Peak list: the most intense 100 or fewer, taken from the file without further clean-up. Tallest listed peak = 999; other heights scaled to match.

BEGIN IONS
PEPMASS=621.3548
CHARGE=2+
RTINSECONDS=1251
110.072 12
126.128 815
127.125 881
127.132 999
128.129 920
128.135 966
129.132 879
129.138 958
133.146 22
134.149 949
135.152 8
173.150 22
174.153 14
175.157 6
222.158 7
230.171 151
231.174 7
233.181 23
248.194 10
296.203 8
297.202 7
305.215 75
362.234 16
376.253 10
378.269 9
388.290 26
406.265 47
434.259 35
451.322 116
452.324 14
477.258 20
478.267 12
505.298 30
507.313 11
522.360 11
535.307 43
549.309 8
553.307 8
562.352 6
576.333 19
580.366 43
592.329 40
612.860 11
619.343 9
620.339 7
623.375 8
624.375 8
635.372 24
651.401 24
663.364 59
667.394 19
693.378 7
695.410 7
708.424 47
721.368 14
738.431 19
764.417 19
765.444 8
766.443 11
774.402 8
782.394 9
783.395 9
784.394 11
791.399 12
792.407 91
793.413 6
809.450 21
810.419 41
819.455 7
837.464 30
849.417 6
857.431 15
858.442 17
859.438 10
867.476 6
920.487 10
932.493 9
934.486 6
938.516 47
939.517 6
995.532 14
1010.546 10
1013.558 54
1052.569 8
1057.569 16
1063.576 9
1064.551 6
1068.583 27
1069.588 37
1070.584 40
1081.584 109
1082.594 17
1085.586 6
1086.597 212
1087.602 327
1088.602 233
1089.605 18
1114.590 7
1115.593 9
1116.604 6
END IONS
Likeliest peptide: [TMTpro]-GDAAGDK[TMTpro] (0.90)
Formula: C40[13C]14H90N10[15N]4O18
Mass error: +3.4 ppm
Share of listed intensity explained: 76%
Stretches of unproven order: G5-D6
Assigned peaks:
126.128 → reporter
127.125 → reporter
127.132 → reporter
128.129 → reporter
128.135 → reporter
129.132 → reporter
129.138 → reporter
133.146 → reporter
134.149 → reporter
135.152 → reporter
305.215 → whole tag
362.234 → b1
451.322 → y1
452.324 → y1 isotope
477.258 → b2
619.343 → b4
623.375 → y3
765.444 → y5
791.399 → b6

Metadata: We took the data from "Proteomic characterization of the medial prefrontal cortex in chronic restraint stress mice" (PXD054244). Species sampled: Mus musculus. Sample conditions: material: medial prefrontal cortex. The digesting enzyme was trypsin. These spectra were measured on Orbitrap Fusion Lumos.